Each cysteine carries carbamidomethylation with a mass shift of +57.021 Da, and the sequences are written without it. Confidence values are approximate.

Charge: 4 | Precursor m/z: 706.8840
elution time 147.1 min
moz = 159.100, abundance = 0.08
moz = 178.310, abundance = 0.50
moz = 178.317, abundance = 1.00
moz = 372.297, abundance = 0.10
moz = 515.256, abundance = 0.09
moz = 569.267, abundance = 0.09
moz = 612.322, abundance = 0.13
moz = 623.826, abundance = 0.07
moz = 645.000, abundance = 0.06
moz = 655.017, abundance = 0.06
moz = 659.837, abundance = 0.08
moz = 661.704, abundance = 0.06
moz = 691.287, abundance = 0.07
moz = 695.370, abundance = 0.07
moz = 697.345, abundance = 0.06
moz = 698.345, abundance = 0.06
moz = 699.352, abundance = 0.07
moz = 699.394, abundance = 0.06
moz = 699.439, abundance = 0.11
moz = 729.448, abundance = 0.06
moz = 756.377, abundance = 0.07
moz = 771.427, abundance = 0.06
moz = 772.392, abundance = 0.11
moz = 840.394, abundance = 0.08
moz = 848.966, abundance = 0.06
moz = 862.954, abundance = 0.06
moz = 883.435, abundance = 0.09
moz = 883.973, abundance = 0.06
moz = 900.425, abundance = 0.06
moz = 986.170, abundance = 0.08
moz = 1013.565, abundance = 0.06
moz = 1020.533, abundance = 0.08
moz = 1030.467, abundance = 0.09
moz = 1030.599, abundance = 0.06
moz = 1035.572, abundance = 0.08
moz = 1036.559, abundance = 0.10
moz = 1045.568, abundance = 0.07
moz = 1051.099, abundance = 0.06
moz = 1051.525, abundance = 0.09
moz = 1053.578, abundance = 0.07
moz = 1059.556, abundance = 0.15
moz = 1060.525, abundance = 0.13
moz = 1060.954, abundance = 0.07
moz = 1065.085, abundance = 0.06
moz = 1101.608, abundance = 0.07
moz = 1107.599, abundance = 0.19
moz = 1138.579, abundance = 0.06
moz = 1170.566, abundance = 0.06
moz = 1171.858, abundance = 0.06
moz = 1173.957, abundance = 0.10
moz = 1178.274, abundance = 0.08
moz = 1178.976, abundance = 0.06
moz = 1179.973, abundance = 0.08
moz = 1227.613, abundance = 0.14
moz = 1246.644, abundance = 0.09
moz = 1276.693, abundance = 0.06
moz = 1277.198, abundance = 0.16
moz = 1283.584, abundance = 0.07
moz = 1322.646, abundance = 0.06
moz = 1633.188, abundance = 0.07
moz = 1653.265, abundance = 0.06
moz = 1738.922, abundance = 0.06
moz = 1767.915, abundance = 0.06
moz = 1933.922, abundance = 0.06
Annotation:
| m/z | ion |
|---|---|
| 515.256 | y4 |
| 772.392 | y7 +GSL |
| 848.966 | y17 2+ |
| 159.100 | z1 +R |
| 612.322 | z5 |
| 699.352 | z6 +S |
| 756.377 | z7 +G |
| 900.425 | z9 +SG |
| 1020.533 | z20 2+ |
| 1227.613 | z24 2+ |
| 1013.565 | b9 |
| 372.297 | c3 +LIK |
| 699.439 | c6 +EPT |
| 1030.599 | c9 +SLM |
| 1035.572 | c20 2+ |
| 1107.599 | c22 2+ +GS |
| 1276.693 | c25 2+ +LPQ |
| 698.345 | y6-NH3 |
| 1277.198 | c25 2+ iso1 |
Shortlist: {"LIKEPTSLMDILPTVASVSGGSLPQDR": 0.90}
Modifications: none | Calculated monoisotopic mass: 2823.5052 Da | Precursor error: +0.6 ppm | Matched intensity: 28% | Backbone bonds with an ion: 12 of 26 | Protein's organism: Homo sapiens | Neutral mass: 2823.507 Da

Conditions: The sample material stems from Homo sapiens. Recorded for this sample: method: Orbitrap Fusion Lumos, trypsin digest, EThcD. Proteolysis was carried out with trypsin. Note that fragmentation was by EThcD.